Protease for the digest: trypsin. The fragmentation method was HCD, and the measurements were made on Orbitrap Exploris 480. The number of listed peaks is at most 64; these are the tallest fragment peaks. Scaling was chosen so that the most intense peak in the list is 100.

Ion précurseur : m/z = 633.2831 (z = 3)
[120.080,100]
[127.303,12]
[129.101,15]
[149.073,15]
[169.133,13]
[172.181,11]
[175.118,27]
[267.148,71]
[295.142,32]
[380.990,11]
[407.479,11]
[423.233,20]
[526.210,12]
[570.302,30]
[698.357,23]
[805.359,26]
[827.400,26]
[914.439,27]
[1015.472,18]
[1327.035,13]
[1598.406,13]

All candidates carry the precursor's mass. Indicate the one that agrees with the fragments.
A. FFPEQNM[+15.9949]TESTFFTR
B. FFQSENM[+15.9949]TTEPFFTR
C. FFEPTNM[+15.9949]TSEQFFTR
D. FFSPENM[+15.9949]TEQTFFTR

Choice C (FFEPTNM[+15.9949]TSEQFFTR). Per candidate, the matched b and y ions number 4 for A, 4 for B, 8 for C and 4 for D.

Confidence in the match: confident
Fragment ions: 120.080 (imm F), 175.118 (y1), 267.148 (a2), 295.142 (b2), 423.233 (y3), 570.302 (y4), 698.357 (y5), 827.400 (y6), 914.439 (y7), 1015.472 (y8)